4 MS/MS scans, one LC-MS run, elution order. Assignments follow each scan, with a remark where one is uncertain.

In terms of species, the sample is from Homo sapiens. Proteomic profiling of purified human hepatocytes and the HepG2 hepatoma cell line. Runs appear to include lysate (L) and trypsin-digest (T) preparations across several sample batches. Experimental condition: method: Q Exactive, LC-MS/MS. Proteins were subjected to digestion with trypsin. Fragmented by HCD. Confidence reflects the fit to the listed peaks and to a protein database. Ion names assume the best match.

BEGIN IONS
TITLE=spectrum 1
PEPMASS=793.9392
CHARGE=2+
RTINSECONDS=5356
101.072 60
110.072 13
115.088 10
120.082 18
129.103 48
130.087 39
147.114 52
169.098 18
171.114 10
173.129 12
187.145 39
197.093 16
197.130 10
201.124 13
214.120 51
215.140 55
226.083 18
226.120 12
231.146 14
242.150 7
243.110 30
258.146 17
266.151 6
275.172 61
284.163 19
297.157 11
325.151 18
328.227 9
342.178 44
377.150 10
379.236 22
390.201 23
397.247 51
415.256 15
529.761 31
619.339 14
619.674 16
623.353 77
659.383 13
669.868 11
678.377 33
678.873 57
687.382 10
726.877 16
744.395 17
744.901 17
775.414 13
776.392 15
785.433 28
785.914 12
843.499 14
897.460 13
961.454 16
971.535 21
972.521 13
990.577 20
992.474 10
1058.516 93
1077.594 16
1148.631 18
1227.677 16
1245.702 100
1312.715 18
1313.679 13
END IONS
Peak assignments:
147.114 → y1 +K
275.172 → y3 +GA
390.201 → y4 +N(deam)
659.383 → y6 +RL
843.499 → y8 +AI
990.577 → y9 +F
1077.594 → y10 +S
1148.631 → y11 +A
1245.702 → y12 +P
623.353 → y12^2+
687.382 → y13^2+ +Q
744.395 → y14^2+ +N
214.120 → b2 +VN
342.178 → b3 +Q
1312.715 → b12
129.103 → y1-18
130.087 → y1-17
201.124 → y2-17
258.146 → y3-17
1227.677 → y12-18
678.377 → y13-18^2+
678.873 → y13-17^2+
197.093 → b2-17
325.151 → b3-17
785.433 → p-17^2+
169.098 → PA internal
226.120 → QP internal
243.110 → NQ internal
297.157 → QPA internal
101.072 → imm(Q)
120.082 → imm(F)
744.901 → y14^2+ isotope
Match: VNQPASFAIRLN(deam)GAK
Conf.: 99%
Not ruled out: n/a
Formula: C70H115N21O21; Intensity explained: 61%; Measured neutral mass: 1585.864 Da; Residues the ladder does not order: A8-I9, R10-L11, G13-A14

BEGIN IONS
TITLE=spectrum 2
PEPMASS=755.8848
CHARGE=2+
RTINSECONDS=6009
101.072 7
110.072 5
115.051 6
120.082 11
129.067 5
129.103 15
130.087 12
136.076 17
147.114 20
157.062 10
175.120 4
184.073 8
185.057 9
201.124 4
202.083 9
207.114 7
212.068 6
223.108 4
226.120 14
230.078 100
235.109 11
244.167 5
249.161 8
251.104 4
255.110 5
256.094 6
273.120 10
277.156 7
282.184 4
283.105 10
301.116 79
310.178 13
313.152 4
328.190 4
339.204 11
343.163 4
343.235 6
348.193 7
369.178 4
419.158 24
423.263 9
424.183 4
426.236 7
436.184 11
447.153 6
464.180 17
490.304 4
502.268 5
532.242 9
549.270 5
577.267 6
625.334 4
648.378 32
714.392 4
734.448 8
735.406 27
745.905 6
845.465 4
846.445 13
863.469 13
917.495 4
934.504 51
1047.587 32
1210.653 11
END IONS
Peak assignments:
147.114 → y1 +K
310.178 → y2 +Y
423.263 → y3 +L
648.378 → y5 +PQ
735.406 → y6 +S
863.469 → y7 +Q
934.504 → y8 +A
1047.587 → y9 +L
1210.653 → y10 +Y
230.078 → b2 +NN(deam)
301.116 → b3 +A
464.180 → b4 +Y
577.267 → b5 +L
129.103 → y1-18
130.087 → y1-17
846.445 → y7-17
212.068 → b2-18
283.105 → b3-18
447.153 → b4-17
202.083 → a2
273.120 → a3
436.184 → a4
549.270 → a5
207.114 → AY-28 internal
226.120 → PQ internal
235.109 → AY internal
249.161 → YL-28 internal
277.156 → YL internal
313.152 → QSP internal
339.204 → PQL internal
348.193 → AYL internal
426.236 → SPQL internal
502.268 → PQLY internal
101.072 → imm(Q)
136.076 → imm(Y)
Match: NN(deam)AYLAQSPQLYK
Conf.: 75%
Not ruled out: N(deam)NAYLAQSPQLYK (20%)
Same sequence; the site is what is uncertain.
Measured neutral mass: 1509.755 Da

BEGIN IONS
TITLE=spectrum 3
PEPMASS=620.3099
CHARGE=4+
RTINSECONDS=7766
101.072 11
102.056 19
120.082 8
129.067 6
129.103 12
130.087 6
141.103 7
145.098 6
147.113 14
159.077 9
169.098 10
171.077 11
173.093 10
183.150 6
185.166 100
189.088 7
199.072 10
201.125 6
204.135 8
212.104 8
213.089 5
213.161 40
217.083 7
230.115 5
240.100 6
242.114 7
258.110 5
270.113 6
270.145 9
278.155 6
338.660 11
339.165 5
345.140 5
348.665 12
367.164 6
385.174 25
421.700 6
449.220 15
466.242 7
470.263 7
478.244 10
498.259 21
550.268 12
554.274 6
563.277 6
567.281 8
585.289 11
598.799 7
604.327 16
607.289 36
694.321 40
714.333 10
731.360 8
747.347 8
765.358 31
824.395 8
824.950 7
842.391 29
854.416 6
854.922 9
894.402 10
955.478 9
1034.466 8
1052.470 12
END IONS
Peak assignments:
147.113 → y1 +K
278.155 → y2 +M
449.220 → y4 +GN
550.268 → y5 +T
607.289 → y6 +G
694.321 → y7 +S
765.358 → y8 +A
894.402 → y9 +E
1052.470 → y11 +GT
213.161 → b2 +VI
129.103 → y1-18
130.087 → y1-17
338.660 → y7-18^2+
747.347 → y8-18
1034.466 → y11-18
185.166 → a2
129.067 → AG internal
141.103 → PA-28 internal
145.098 → AT-28 internal
159.077 → GT internal
169.098 → PA internal
171.077 → ST-18 internal
173.093 → AT internal
189.088 → ST internal
199.072 → TD-18 internal
201.125 → LS internal
212.104 → TAG-18 internal
217.083 → TD internal
230.115 → TAG internal
240.100 → EQ-18 internal
258.110 → EQ internal
270.145 → PAT internal
345.140 → SEQ internal
385.174 → PATD internal
498.259 → PATDL internal
585.289 → PATDLS internal
101.072 → imm(Q)
102.056 → imm(E)
Match: VIPATDLSEQISTAGTEASGTGNMK
Conf.: 90%
Not ruled out: n/a
Formula: C102H172N28O41S; Intensity explained: 72%; Measured neutral mass: 2477.210 Da; Residues the ladder does not order: V1-I2, P3-A14, G15-T16, G22-N23

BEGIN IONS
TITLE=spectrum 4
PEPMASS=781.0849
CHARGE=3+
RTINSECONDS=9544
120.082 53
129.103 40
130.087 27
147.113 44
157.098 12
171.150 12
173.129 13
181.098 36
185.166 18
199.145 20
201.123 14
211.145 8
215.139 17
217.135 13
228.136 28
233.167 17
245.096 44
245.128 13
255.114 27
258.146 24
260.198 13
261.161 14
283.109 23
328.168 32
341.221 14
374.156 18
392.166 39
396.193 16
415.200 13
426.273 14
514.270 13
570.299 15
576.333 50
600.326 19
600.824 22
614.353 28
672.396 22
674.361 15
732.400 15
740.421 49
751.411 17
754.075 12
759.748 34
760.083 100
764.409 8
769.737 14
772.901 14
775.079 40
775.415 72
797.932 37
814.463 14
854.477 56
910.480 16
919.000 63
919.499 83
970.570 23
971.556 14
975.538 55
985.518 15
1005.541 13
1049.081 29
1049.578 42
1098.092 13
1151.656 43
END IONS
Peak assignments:
147.113 → y1 +K
614.353 → y6
1151.656 → y11
576.333 → y11^2+
740.421 → y14^2+ +TNL
797.932 → y15^2+ +D
854.477 → y16^2+ +L
919.000 → y17^2+ +E
975.538 → y18^2+ +L
1049.081 → y19^2+ +F
245.096 → b2 +M(ox)P
392.166 → b3 +F
129.103 → y1-18
130.087 → y1-17
258.146 → y2-18
910.480 → y17-17^2+
181.098 → b2-64
328.168 → b3-64
374.156 → b3-18
759.748 → p-64^3+
775.079 → p-18^3+
211.145 → LP internal
217.135 → PF-28 internal
228.136 → NL internal
233.167 → FL-28 internal
245.128 → PF internal
261.161 → FL internal
120.082 → imm(F)
775.415 → p-18^3+ isotope
919.499 → y17^2+ isotope
1049.578 → y19^2+ isotope
Match: M(ox)PFLELDTNLPANRVPAGLEK
Conf.: 90%
Not ruled out: n/a
Formula: C104H169N27O32S; Intensity explained: 66%; Measured neutral mass: 2340.233 Da; Residues the ladder does not order: M1-P2, T8-L10, P11-V15, P16-E20